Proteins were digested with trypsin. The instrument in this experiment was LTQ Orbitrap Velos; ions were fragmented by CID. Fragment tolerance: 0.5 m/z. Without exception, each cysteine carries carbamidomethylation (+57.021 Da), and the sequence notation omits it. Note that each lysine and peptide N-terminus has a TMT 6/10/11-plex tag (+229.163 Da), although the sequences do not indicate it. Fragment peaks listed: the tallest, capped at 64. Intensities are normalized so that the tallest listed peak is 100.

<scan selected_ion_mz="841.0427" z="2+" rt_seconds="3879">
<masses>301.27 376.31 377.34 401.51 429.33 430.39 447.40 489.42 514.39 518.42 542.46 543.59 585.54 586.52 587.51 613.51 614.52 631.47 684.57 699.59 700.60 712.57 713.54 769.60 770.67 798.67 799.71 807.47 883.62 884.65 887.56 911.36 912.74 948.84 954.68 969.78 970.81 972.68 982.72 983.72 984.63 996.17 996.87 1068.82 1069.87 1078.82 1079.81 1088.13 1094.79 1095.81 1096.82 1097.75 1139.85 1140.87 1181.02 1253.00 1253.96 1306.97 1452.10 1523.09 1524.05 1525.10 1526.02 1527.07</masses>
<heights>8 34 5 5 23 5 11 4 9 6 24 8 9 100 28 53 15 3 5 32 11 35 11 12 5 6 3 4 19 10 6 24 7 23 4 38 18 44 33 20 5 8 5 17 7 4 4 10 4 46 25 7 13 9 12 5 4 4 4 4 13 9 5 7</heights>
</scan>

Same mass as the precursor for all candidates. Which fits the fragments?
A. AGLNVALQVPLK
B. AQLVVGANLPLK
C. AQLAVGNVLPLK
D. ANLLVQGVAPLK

C fits best.

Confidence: 99%
Fragment matches: 586.52: y3, 613.51: b4, 1095.81: b9, 969.78: y7, 712.57: b5, 376.31: y1, 982.72: b8, 699.59: y4, 587.51: y3 isotope, 1096.82: b9 isotope, 542.46: b3, 429.33: b2, 983.72: b8 isotope, 883.62: b7, 970.81: y7 isotope, 1068.82: y8, 614.52: b4 isotope, 1139.85: y9, 769.60: b6, 700.60: y4 isotope, 713.54: b5 isotope, 884.65: b7 isotope, 585.54: a4, 514.39: a3, 1140.87: y9 isotope, 301.27: b1, 543.59: b3 isotope, 912.74: y6, 1069.87: y8 isotope, 798.67: y5, 430.39: b2 isotope, 377.34: y1 isotope, 1253.00: y10, 401.51: a2, 770.67: b6 isotope, 684.57: a5, 1078.82: b9-NH3, 954.68: a8, 489.42: y2, 1079.81: b9-NH3 isotope, 1253.96: y10 isotope, 799.71: y5 isotope